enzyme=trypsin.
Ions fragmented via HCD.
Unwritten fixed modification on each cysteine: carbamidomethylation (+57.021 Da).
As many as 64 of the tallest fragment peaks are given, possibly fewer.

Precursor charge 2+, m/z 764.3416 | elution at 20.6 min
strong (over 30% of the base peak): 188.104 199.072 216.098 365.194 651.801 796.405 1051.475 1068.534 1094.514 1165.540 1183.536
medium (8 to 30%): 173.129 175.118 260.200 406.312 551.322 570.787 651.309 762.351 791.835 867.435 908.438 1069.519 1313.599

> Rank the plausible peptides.
NTEDSNANMYQIK, firm, 99%

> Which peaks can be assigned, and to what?
a2 188.104 | b2-17 199.072 | b2 216.098 | y2 260.200 | y4 551.322 | y6 796.405 | y7 867.435 | y9-17 1051.475 | y9 1068.534 | y10-18 1165.540 | y10 1183.536